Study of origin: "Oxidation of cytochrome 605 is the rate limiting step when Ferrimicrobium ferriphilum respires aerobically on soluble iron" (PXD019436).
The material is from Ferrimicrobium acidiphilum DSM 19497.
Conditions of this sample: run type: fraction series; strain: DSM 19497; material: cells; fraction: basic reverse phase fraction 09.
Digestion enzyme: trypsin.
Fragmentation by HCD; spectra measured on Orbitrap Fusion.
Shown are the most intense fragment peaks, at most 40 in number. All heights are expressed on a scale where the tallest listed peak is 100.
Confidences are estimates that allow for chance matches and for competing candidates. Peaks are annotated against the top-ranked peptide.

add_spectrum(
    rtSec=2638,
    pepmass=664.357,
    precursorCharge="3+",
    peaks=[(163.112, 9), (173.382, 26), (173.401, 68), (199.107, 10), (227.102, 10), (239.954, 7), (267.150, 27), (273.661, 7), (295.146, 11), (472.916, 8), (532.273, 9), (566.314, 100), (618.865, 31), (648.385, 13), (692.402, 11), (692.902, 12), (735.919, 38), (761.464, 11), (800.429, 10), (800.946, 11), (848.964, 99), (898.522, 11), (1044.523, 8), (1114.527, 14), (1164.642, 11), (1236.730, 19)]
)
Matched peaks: y6 at 648.39; y7 +L at 761.46; y8 +H at 898.52; y11 +PQL at 1236.73; y11^2 at 618.87; y12^2 +F at 692.40; y13^2 +S at 735.92; y14^2 +E at 800.43; y15^2 +P at 848.96; y15^3 at 566.31; b2 +FF at 295.15; a2 at 267.15; int. PE-CO at 199.11; int. PE at 227.10; y12^2 isotope at 692.90
Top hit: FFPESFPQLHLALFAAR (99%)
Modifications: none | Formula: C98H139N23O22 | Explained intensity: 70% | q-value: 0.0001 | Protein: DSBA-like thioredoxin domain protein (FEAC_00730, A0A0D8FY52) | Position in protein: 74-90 | Order not shown by the fragments: P7-L9, A12-R17